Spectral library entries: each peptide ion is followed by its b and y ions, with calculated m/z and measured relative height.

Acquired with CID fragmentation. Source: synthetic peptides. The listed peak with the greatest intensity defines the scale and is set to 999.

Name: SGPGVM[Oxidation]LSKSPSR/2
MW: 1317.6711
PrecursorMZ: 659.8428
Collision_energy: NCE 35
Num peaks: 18
299.14 43 b4
359.20 130 y3
398.20 130 b5
446.24 434 y4
461.24 43 y8^2+
510.78 43 y9^2+
545.24 130 b6
574.33 261 y5
587.82 999 y11^2+
616.33 261 y12^2+
745.35 130 b8
774.45 217 y7
873.45 130 b9
921.48 434 y8
960.48 87 b10
1020.55 43 y9
1077.57 87 y10
1144.57 43 b12

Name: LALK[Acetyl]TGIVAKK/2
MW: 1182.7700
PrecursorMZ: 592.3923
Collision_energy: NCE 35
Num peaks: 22
185.13 50 b2
275.21 50 y2
285.19 10 b5^2+
298.21 30 b3
346.24 100 y3
443.79 100 y8^2+
445.31 140 y4
468.32 110 b4
500.33 999 y9^2+
519.34 10 b10^2+
535.85 350 y10^2+
558.40 30 y5
569.37 70 b5
615.42 220 y6
626.39 30 b6
716.47 539 y7
739.47 60 b7
838.54 80 b8
886.57 290 y8
909.58 90 b9
999.66 180 y9
1037.67 60 b10

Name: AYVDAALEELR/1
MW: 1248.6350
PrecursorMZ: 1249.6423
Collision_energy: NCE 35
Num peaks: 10
417.25 30 y3
546.29 10 y4
659.37 30 y5
730.41 20 y6
801.45 999 y7
833.40 10 b8
916.47 40 y8
962.45 30 b9
1015.54 10 y9
1075.53 30 b10

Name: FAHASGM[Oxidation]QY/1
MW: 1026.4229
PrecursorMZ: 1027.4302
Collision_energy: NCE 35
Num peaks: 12
310.14 10 y2
356.17 120 b3
427.21 230 b4
457.18 20 y3
514.24 240 b5
571.26 110 b6
601.23 70 y5
672.27 170 y6
718.30 370 b7
809.32 999 y7
846.36 749 b8
880.36 30 y8

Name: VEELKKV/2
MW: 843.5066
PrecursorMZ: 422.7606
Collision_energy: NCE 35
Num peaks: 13
229.12 435 b2
246.18 256 y2
308.71 102 y5^2+
358.16 128 b3
364.22 999 b6^2+
373.23 563 y6^2+
374.28 205 y3
471.24 102 b4
487.36 154 y4
599.34 333 b5
616.40 768 y5
727.43 717 b6
745.45 384 y6

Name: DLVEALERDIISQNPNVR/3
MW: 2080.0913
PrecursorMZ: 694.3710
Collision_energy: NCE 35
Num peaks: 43
229.12 88 b2
243.15 123 y4^2+
274.19 53 y2
300.17 105 y5^2+
328.19 88 b3
364.20 53 y6^2+
388.23 70 y3
407.71 228 y7^2+
457.23 105 b4
463.75 18 b8^2+
464.25 333 y8^2+
485.28 999 y4
520.80 193 y9^2+
521.26 228 b9^2+
528.27 158 b5
577.81 473 b10^2+
578.31 403 y10^2+
599.33 754 y5
634.35 806 b11^2+
641.35 280 b6
656.36 228 y11^2+
677.86 929 b12^2+
720.88 105 y12^2+
727.38 280 y6
741.89 158 b13^2+
770.39 70 b7
777.42 158 y13^2+
798.92 403 b14^2+
812.94 158 y14^2+
814.42 806 y7
847.44 105 b15^2+
877.46 350 y15^2+
904.46 999 b16^2+
926.49 298 b8
927.50 631 y8
954.00 210 b17^2+
983.54 105 y17^2+
1040.58 105 y9
1041.52 473 b9
1154.61 421 b10
1155.61 368 y10
1267.69 228 b11
1354.72 35 b12

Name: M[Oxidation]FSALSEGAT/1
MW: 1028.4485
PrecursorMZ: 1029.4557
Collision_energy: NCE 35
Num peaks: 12
382.14 13 b3
453.18 66 b4
464.20 39 y5
566.26 289 b5
577.28 53 y6
648.32 66 y7
653.30 131 b6
735.35 79 y8
782.34 329 b7
839.36 210 b8
882.42 145 y9
910.40 999 b9

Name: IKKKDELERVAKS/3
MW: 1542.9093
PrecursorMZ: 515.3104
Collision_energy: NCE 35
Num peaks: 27
242.19 73 b2
280.68 10 y5^2+
307.21 21 b5^2+
345.20 31 y6^2+
370.28 31 b3
371.73 31 b6^2+
401.74 104 y7^2+
404.25 10 y4
428.27 62 b7^2+
466.26 156 y8^2+
492.79 73 b8^2+
498.38 125 b4
523.78 21 y9^2+
560.35 21 y5
570.84 31 b9^2+
587.82 271 y10^2+
613.40 52 b5
620.37 42 b10^2+
651.87 999 y11^2+
655.89 260 b11^2+
689.39 31 y6
715.92 125 y12^2+
719.94 354 b12^2+
742.45 31 b6
855.53 21 b7
931.52 21 y8
1046.55 21 y9